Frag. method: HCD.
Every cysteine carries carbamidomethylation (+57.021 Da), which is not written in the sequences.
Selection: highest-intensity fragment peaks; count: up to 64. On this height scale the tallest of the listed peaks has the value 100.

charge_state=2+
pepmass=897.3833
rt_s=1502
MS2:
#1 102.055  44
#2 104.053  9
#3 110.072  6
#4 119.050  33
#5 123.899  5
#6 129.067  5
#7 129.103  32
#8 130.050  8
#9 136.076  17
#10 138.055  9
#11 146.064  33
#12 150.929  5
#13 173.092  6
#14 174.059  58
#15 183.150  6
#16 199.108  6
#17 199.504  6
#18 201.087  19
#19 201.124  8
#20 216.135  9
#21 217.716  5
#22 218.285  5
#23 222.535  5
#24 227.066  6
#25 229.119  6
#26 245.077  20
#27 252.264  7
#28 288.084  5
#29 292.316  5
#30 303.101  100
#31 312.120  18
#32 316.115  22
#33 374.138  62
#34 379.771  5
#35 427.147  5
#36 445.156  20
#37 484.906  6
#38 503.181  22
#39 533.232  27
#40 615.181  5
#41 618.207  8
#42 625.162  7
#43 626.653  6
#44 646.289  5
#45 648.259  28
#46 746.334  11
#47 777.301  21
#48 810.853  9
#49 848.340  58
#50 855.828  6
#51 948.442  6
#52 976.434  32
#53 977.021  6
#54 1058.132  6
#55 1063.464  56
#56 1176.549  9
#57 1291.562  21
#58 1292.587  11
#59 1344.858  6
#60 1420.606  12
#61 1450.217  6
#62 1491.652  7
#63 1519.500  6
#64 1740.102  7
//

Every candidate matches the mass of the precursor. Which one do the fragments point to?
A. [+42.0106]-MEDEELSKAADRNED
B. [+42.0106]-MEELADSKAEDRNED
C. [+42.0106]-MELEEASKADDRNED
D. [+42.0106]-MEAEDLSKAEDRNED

Option D: [+42.0106]-MEAEDLSKAEDRNED. For the b and y ions, the match counts are 7 for A, 11 for B, 7 for C and 16 for D.

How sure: near certain, 99%
Peak identities: [(102.055, "imm E"), (104.053, "imm M"), (146.064, "a1"), (173.092, "internal EA-CO"), (174.059, "b1"), (201.087, "internal EA"), (201.124, "internal LS"), (216.135, "internal SK"), (229.119, "internal DL"), (245.077, "y2-H2O"), (303.101, "b2"), (316.115, "internal AED"), (374.138, "b3"), (445.156, "internal EAED"), (503.181, "b4"), (533.232, "y4"), (618.207, "b5"), (646.289, "y11++"), (648.259, "y5"), (746.334, "y13++"), (777.301, "y6"), (810.853, "y14++"), (848.340, "y7"), (976.434, "y8"), (1063.464, "y9"), (1176.549, "y10"), (1491.652, "y13")]